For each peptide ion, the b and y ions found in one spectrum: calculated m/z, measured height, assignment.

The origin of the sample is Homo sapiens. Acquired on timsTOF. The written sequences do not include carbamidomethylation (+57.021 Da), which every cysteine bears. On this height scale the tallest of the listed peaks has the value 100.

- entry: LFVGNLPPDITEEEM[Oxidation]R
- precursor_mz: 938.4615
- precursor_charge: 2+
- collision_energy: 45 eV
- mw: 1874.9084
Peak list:
175.119 : 60 <y1>
261.160 : 58 <b2>
360.228 : 76 <b3>
417.250 : 49 <b4>
451.197 : 57 <y3>
531.293 : 100 <b5>
580.240 : 35 <y4>
644.377 : 51 <b6>
709.282 : 8 <y5>
741.429 : 16 <b7>
810.330 : 32 <y6>
923.414 : 26 <y7>
953.509 : 22 <b9>
1038.441 : 40 <y8>
1135.494 : 21 <y9>
1232.546 : 38 <y10>

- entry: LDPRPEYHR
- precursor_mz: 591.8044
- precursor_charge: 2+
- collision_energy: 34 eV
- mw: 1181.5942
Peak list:
475.241 : 90 <y3>
701.337 : 28 <y5>
708.367 : 100 <b6>
954.490 : 19 <y7>
1008.490 : 59 <b8>

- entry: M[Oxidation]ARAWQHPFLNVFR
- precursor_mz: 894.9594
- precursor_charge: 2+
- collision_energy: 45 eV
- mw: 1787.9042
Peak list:
322.187 : 65 <y2>
421.256 : 58 <y3>
535.299 : 100 <y4>
632.297 : 58 <b5>
892.504 : 61 <y7>
897.415 : 76 <b7>

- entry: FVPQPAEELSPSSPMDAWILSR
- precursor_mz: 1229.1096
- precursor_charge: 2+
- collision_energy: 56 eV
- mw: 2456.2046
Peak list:
745.436 : 46 <y6>
769.388 : 42 <b7>
860.462 : 45 <y7>
898.430 : 53 <b8>
1011.515 : 8 <b9>
1088.556 : 8 <y9>
1098.547 : 100 <b10>
1175.588 : 69 <y10>
1359.673 : 27 <y12>
1446.705 : 38 <y13>

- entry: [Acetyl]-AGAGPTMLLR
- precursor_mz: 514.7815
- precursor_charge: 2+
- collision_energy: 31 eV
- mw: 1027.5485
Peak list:
401.287 : 53 <y3>
532.328 : 64 <y4>
633.375 : 100 <y5>
730.428 : 67 <y6>
787.449 : 82 <y7>
854.444 : 40 <b9>
858.487 : 60 <y8>
915.508 : 26 <y9>

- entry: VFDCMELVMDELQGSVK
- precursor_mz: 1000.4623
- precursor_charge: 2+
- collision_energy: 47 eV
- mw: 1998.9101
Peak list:
390.235 : 31 <y4>
522.202 : 78 <b4>
760.420 : 38 <y7>
782.285 : 83 <b6>
875.447 : 37 <y8>
1006.487 : 100 <y9>
1105.556 : 78 <y10>
1218.640 : 78 <y11>

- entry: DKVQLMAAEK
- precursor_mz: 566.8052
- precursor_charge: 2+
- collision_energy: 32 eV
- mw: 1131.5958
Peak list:
276.155 : 73 <y2>
343.198 : 68 <b3>
347.193 : 35 <y3>
418.230 : 75 <y4>
471.256 : 56 <b4>
549.270 : 34 <y5>
584.340 : 100 <b5>
662.354 : 69 <y6>
790.413 : 64 <y7>
857.455 : 27 <b8>
889.481 : 60 <y8>

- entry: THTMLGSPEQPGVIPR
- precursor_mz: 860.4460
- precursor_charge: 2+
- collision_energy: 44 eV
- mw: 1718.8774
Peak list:
239.114 : 84 <b2>
272.172 : 31 <y2>
340.162 : 49 <b3>
471.202 : 45 <b4>
584.286 : 100 <b5>
638.398 : 18 <y6>
641.308 : 29 <b6>
728.340 : 70 <b7>
766.457 : 47 <y7>
992.552 : 38 <y9>
1079.584 : 36 <y10>
1136.606 : 20 <y11>
1249.690 : 52 <y12>
1380.730 : 8 <y13>
1481.778 : 60 <y14>

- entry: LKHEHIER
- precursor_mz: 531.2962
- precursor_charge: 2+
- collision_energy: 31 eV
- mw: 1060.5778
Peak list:
304.162 : 86 <y2>
379.245 : 59 <b3>
554.305 : 100 <y4>
645.347 : 34 <b5>
683.347 : 45 <y5>
820.406 : 60 <y6>
887.473 : 62 <b7>
948.501 : 59 <y7>

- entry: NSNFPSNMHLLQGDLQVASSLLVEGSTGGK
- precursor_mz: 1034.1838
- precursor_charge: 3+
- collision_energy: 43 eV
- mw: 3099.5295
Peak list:
362.203 : 24 <y4>
449.235 : 55 <y5>
463.194 : 71 <b4>
506.257 : 43 <y6>
635.299 : 9 <y7>
652.856 : 77 <y14 2+>
692.327 : 88 <b12 2+>
734.368 : 65 <y8>
778.352 : 41 <b14 2+>
830.941 : 100 <y17 2+>
834.894 : 49 <b15 2+>
847.452 : 43 <y9>
898.923 : 41 <b16 2+>
948.457 : 52 <b17 2+>
960.536 : 21 <y10>
983.976 : 64 <b18 2+>
1047.568 : 39 <y11>
1071.008 : 76 <b20 2+>
1127.550 : 51 <b21 2+>
1134.600 : 64 <y12>
1184.092 : 17 <b22 2+>
1205.637 : 16 <y13>
1298.147 : 40 <b24 2+>
1304.706 : 32 <y14>
1319.679 : 7 <y26 2+>
1432.764 : 27 <y15>